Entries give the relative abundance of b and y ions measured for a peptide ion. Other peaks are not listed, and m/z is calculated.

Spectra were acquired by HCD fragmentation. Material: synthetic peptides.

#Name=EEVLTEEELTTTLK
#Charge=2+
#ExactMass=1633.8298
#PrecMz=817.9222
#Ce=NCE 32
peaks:
147.113   7 = y1
259.092   100 = b2
260.197   6 = y2
358.161   47 = b3
361.245   11 = y3
462.292   19 = y4
471.245   9 = b4
563.340   22 = y5
572.293   2 = b5
582.803   1 = y10^2+
676.424   14 = y6
701.335   2 = b6
805.467   19 = y7
830.378   1 = b7
934.509   35 = y8
1063.552   45 = y9
1164.599   96 = y10
1277.683   51 = y11
1376.752   13 = y12
END

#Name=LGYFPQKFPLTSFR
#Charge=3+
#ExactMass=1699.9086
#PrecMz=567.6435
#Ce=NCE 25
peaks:
171.113   6 = b2
334.176   22 = b3
360.706   23 = y6^2+
409.219   4 = y3
417.729   2 = b7^2+
434.240   3 = y7^2+
481.245   6 = b4
491.263   7 = b8^2+
498.287   2 = y8^2+
510.267   22 = y4
539.790   5 = b9^2+
562.317   3 = y9^2+
596.332   2 = b10^2+
610.843   100 = y10^2+
623.351   10 = y5
684.377   33 = y11^2+
706.356   2 = b6
720.404   44 = y6
765.909   15 = y12^2+
794.420   42 = y13^2+
834.451   6 = b7
867.472   7 = y7
981.519   11 = b8
995.567   4 = y8
END

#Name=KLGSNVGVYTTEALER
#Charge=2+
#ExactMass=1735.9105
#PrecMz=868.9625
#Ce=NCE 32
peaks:
175.119   16 = y1
242.186   7 = b2
299.208   5 = b3
304.162   3 = y2
386.240   3 = b4
417.246   3 = y3
488.283   17 = y4
500.283   5 = b5
510.280   5 = b10^2+
599.351   16 = b6
617.325   3 = y5
656.373   45 = b7
718.373   7 = y6
755.441   12 = b8
804.915   3 = y15^2+
819.421   21 = y7
918.504   3 = b9
982.484   55 = y8
1019.552   2 = b10
1081.552   17 = y9
1138.574   100 = y10
1237.642   24 = y11
1249.642   3 = b12
1320.679   2 = b13
1351.685   16 = y12
1438.717   10 = y13
1495.739   43 = y14
1562.806   2 = b15
1608.823   16 = y15
END

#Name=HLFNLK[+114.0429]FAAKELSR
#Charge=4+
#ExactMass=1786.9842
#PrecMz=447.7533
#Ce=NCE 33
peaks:
175.119   13 = y1
251.150   50 = b2
262.151   21 = y2
316.690   15 = y5^2+
352.208   20 = y6^2+
375.235   36 = y3
387.727   34 = y7^2+
398.219   20 = b3
426.251   3 = y10^3+
434.245   4 = b6^2+
461.261   100 = y8^2+
504.278   68 = y4
507.780   2 = b7^2+
512.262   43 = b4
582.330   32 = y9^2+
625.346   35 = b5
632.373   28 = y5
638.872   6 = y10^2+
695.894   2 = y11^2+
703.410   41 = y6
769.428   2 = y12^2+
774.447   30 = y7
867.484   2 = b6
921.515   14 = y8
END

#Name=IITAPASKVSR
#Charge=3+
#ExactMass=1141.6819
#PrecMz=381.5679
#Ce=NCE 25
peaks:
227.175   5 = b2
324.195   1 = y6^2+
361.219   2 = y3
372.722   100 = y7^2+
408.240   11 = y8^2+
458.764   28 = y9^2+
489.314   2 = y4
515.306   9 = y10^2+
576.346   6 = y5
647.383   5 = y6
744.436   18 = y7
815.473   2 = y8
END

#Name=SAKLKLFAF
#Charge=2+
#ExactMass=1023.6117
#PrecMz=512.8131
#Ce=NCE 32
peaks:
159.076   26 = b2
166.086   100 = y1
237.123   52 = y2
287.171   13 = b3
384.192   6 = y3
394.755   8 = b7^2+
400.255   35 = b4
430.274   16 = b8^2+
433.779   31 = y7^2+
469.297   10 = y8^2+
497.276   5 = y4
528.350   12 = b5
625.371   25 = y5
641.434   15 = b6
738.455   42 = y6
788.503   22 = b7
859.540   20 = b8
866.550   31 = y7
END

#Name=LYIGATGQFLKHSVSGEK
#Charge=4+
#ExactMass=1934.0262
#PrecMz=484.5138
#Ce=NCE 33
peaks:
147.113   16 = y1
276.155   3 = y2
277.155   37 = b2
333.177   7 = y3
372.188   6 = y7^2+
420.209   19 = y4
436.235   4 = y8^2+
439.570   2 = y12^3+
473.253   11 = y13^3+
492.777   4 = y9^2+
515.939   5 = y15^3+
519.277   6 = y5
553.634   2 = y16^3+
553.967   2 = b16^3+
566.311   14 = y10^2+
606.309   24 = y6
619.345   2 = b6
630.341   6 = y11^2+
658.852   31 = y12^2+
709.375   45 = y13^2+
743.368   26 = y7
744.894   17 = y14^2+
773.405   100 = y15^2+
829.947   2 = y16^2+
871.463   15 = y8
984.547   8 = y9
1131.616   8 = y10
1316.696   2 = y12
1417.743   1 = y13
END

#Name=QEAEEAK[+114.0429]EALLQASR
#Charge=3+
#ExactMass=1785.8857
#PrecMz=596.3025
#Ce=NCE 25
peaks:
175.119   8 = y1
258.108   13 = b2
262.151   12 = y2
287.669   8 = y5^2+
329.146   4 = b3
333.188   24 = y3
344.211   4 = y6^2+
379.730   4 = y7^2+
450.707   2 = b7^2+
458.188   3 = b4
461.247   83 = y4
515.228   3 = b8^2+
550.746   6 = b9^2+
565.320   19 = y9^2+
574.331   100 = y5
600.838   16 = y10^2+
607.288   6 = b10^2+
658.268   10 = b6
663.830   6 = b11^2+
665.360   10 = y11^2+
687.415   53 = y6
729.881   8 = y12^2+
758.452   44 = y7
763.378   4 = b13^2+
765.400   32 = y13^2+
829.921   4 = y14^2+
887.495   33 = y8
END